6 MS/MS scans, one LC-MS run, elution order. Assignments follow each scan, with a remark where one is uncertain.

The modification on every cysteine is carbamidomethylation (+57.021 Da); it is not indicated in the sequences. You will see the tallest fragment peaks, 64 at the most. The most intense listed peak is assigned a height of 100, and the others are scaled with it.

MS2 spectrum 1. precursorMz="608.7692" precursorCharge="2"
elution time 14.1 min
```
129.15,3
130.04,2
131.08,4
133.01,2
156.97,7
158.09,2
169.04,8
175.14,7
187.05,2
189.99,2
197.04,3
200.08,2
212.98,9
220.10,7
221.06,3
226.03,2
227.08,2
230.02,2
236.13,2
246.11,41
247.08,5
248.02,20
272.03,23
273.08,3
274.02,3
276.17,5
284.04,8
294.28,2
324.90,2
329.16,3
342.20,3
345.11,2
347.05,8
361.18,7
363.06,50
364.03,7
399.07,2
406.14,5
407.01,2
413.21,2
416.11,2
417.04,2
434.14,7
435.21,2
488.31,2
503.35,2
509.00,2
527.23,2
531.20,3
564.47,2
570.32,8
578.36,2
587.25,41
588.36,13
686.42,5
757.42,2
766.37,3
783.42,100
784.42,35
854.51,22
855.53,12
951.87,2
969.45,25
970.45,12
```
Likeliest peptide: SCDAPVPEN[+0.9840]AR
P(correct): 0.98
Other candidates: -
Modifications: deamidation on N9 | Precursor error: +4.0 ppm
Peak identities: y1 175.14; a2 220.10; b2-H2O 230.02; y2 246.11; b2 248.02; y5++ 294.28; b3-H2O 345.11; y3 361.18; b3 363.06; b3 13C 364.03; a4 406.14; b4-H2O 416.11; b4 434.14; b4 13C 435.21; b5 531.20; y5-NH3 570.32; y5 587.25; y5 13C 588.36; y6 686.42; y7-NH3 766.37; y7 783.42; y7 13C 784.42; y8 854.51; y8 13C 855.53; y9 969.45; y9 13C 970.45

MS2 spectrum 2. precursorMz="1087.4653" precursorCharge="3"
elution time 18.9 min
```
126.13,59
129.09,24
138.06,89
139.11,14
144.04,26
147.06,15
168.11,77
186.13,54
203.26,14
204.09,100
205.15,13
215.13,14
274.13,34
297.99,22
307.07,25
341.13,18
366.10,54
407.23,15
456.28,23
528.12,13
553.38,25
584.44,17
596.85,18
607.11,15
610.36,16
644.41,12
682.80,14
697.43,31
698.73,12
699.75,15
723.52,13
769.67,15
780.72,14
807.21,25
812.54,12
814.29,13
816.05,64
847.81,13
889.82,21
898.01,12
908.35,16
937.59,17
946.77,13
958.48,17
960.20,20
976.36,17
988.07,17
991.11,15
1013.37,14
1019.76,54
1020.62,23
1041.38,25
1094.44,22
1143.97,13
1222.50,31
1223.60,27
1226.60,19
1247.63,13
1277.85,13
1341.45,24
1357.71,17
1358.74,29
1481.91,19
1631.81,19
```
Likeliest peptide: HCHCQQGWKPPNCDVEGGGGSVDSGPPPDK at M+1
P(correct): 0.80
Other candidates: HCHCQQGWKPPN[+0.9840]CDVEGGGGSVDSGPPPDK (confidence 0.10)
Deamidation and a 13C precursor both add about 1 Da.
Peak identities, assuming the first: y1-H2O 129.09; y1 147.06; b2 or b4++ 297.99; y3-H2O 341.13; a3 407.23; y4 456.28; y5 553.38; y6 610.36; y7 697.43; y8 812.54; b7 908.35; y21++ 1019.76; b8 1094.44; b9 1222.50; b9 13C 1223.60; y14 1226.60; y28++ 1481.91

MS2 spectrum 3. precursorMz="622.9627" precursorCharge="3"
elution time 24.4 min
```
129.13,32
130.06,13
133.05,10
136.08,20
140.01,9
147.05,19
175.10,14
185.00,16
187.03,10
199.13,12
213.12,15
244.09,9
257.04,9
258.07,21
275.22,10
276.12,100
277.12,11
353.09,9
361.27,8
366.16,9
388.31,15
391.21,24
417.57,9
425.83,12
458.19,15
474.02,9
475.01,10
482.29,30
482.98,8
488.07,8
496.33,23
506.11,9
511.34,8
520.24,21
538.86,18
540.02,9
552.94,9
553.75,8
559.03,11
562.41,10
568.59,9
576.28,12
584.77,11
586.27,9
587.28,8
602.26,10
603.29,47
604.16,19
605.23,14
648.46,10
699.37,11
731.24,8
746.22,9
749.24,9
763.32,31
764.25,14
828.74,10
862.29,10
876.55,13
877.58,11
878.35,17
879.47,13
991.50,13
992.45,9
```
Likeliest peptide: ADRDKYELLCPDN[+0.9840]TR
P(correct): 0.99
Other candidates: -
Modifications: deamidation on N13 | Precursor error: +4.5 ppm
Peak identities: imm Y 136.08; y1 175.10; b2 187.03; y2 276.12; y3 391.21; b4 458.19; b8++ 496.33; y4 506.11; b9++ 552.94; b5 586.27; y5 603.29; y5 13C 604.16; y6 763.32; y6 13C 764.25; b7 878.35; b8 991.50; b8 13C 992.45

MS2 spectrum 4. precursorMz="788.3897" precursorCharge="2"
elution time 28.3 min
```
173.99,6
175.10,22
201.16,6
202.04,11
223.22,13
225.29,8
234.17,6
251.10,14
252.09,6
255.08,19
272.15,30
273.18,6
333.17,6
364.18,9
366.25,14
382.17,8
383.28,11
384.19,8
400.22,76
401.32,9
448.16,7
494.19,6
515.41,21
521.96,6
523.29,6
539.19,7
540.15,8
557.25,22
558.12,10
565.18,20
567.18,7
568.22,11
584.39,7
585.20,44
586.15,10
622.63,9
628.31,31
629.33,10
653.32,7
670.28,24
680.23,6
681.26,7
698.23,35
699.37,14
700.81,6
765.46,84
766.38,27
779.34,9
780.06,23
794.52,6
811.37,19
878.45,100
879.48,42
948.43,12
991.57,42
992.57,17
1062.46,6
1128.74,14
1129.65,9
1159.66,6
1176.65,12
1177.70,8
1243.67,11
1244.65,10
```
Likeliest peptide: NSMN[+0.9840]HIIHIDQPR
P(correct): 0.98
Other candidates: -
Modifications: deamidation on N4 | Precursor error: +1.6 ppm
Peak identities: a2 173.99; y1 175.10; b2 202.04; y2-NH3 255.08; y2 272.15; b3 333.17; y3-H2O 382.17; y6++ or y3-NH3 383.28; y3 400.22; y3 13C 401.32; b4 448.16; y4 515.41; a5 557.25; b5-H2O 567.18; b5-NH3 568.22; b5 585.20; b5 13C 586.15; y5 628.31; y5 13C 629.33; a6 670.28; b6-H2O 680.23; b6-NH3 681.26; b6 698.23; b6 13C 699.37; y6 765.46; y6 13C 766.38; p-H2O++ 779.34; b7 811.37; y7 878.45; y7 13C 879.48; b8 948.43; y8 991.57; y8 13C 992.57; y9 1128.74; y9 13C 1129.65; b10-NH3 1159.66; b10 1176.65; b10 13C 1177.70; y10 1243.67; y10 13C 1244.65

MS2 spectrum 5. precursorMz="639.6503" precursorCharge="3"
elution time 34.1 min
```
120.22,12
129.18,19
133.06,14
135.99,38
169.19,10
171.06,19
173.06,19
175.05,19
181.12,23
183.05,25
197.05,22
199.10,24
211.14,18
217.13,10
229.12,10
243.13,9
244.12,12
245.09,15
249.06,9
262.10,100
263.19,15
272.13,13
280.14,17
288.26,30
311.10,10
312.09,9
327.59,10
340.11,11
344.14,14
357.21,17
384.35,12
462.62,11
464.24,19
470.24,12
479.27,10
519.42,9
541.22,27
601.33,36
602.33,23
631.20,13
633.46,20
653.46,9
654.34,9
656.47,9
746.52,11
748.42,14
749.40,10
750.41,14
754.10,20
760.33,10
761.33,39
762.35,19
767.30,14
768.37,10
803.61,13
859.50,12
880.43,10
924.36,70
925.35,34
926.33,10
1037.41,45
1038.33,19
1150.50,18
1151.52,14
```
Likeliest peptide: LPTVNNQLIYCHSN[+0.9840]SR
P(correct): 0.99
Other candidates: -
Modifications: deamidation on N14 | Precursor error: +4.2 ppm
Peak identities: imm Y 135.99; y1 175.05; a2 183.05; b2 211.14; y2-H2O 244.12; y2-NH3 245.09; y2 262.10; y9+++ or b7++ 384.35; y4 464.24; y8++ 519.42; y5 601.33; b7-NH3 750.41; y12++ 754.10; y6 761.33; y6 13C 762.35; b7 767.30; y13++ 803.61; b8 880.43; y7 924.36; y7 13C 925.35; y8 1037.41; y8 13C 1038.33; y9 1150.50; y9 13C 1151.52

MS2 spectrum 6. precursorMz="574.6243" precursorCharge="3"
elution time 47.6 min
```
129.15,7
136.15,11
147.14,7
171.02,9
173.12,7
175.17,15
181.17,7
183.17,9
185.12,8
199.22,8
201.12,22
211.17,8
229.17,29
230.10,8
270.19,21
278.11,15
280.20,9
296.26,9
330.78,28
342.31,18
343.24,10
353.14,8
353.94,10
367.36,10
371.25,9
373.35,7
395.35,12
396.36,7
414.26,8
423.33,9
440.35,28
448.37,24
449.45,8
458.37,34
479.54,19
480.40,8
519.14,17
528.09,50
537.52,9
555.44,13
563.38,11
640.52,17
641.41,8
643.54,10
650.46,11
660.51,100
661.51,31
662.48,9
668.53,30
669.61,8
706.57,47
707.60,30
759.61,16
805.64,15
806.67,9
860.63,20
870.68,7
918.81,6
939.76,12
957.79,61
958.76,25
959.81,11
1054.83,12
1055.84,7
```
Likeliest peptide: PGDTSPLPPTVPDCLR
P(correct): 0.99
Other candidates: -
Modifications: only the fixed ones | Precursor error: +3.3 ppm
Peak identities: y1 175.17; b3 270.19; b4 371.25; b5-H2O 440.35; y3 448.37; y3 13C 449.45; b5 458.37; y8++ 479.54; y9-H2O++ 519.14; y9++ 528.09; b6 555.44; y4 563.38; a7 640.52; b7-H2O 650.46; y5 660.51; y5 13C 661.51; b7 668.53; b7 13C 669.61; y6 759.61; y7 860.63; y8 957.79; y8 13C 958.76; y9 1054.83; y9 13C 1055.84

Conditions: The analysed material came from Sus scrofa domesticus. Sample details: strain: Yorkshire; material: seminal plasma extracellular vesicles; extract: ultracentrifugation-isolated vesicles, urea lysis, FASP trypsin digest. The peptides result from digestion with trypsin. Fragmentation was carried out by HCD, with Orbitrap Fusion as the instrument. Expect fragment mass errors of up to 0.5 m/z.